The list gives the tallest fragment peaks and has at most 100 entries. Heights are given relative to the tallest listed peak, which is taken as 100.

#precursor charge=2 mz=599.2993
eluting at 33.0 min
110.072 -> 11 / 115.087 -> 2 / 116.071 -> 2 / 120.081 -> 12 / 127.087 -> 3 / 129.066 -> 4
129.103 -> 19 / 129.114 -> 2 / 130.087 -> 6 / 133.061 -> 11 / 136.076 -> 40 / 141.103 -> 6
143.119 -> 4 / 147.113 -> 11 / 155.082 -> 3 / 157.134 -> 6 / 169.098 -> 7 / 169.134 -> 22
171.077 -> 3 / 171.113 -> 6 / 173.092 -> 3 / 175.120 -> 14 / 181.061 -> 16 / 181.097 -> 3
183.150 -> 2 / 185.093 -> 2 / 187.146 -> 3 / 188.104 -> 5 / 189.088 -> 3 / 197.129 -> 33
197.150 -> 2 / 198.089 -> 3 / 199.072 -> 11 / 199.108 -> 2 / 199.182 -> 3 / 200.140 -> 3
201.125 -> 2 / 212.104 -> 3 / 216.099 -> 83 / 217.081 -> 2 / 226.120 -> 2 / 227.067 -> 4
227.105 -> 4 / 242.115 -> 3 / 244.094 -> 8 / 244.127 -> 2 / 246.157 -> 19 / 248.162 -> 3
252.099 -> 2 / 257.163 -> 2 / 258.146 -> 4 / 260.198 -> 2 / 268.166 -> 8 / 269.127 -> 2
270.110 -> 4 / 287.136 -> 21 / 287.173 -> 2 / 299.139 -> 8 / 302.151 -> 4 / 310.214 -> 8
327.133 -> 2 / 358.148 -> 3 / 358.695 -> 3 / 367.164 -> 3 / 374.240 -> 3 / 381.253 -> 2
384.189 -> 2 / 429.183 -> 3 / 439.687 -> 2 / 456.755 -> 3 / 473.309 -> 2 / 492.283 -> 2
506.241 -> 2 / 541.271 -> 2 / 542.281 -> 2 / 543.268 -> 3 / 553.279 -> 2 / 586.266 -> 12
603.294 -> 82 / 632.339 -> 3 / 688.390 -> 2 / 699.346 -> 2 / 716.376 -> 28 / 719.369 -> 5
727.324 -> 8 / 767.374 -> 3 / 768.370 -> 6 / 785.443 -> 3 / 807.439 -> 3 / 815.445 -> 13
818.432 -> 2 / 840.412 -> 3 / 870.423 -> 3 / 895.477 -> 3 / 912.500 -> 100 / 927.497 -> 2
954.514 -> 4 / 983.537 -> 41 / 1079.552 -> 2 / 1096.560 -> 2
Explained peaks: 216.099: a2 | 136.076: imm. Y | 129.103: y1-H2O | 120.081: imm. F | 147.113: y1 | 244.094: b2 | 130.087: y1-NH3 | 258.146: y2-NH3 | 227.067: b2-NH3 | 954.514: y8 | 374.240: y3 | 807.439: y7 | 257.163: y2-H2O | 473.309: y4
Top hit: DQFGNYVVQK (prob. 95%)
Bond coverage: 5 of 9; Neutral mass: 1196.584 Da
Probable second peptide in the scan: SQAPVIPMEAR/2 at m/z 599.81, with 175.120: y1 | 246.157: y2 | 287.136: b3 | 384.189: b4 | 506.241: y4 | 603.294: y5 | 716.376: y6 | 815.445: y7 | 912.500: y8 | 983.537: y9

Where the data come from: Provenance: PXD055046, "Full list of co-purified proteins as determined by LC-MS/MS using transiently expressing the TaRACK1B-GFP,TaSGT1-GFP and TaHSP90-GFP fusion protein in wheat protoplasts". The material is from Triticum aestivum. Sample details: material: protoplasts; genotype: transient expression of TaSGT1-GFP; treatment: bait TaSGT1-GFP; time: 16 h after transfection; extract: immunoprecipitation eluate. Digestion of the proteins employed trypsin. Fragmented by HCD.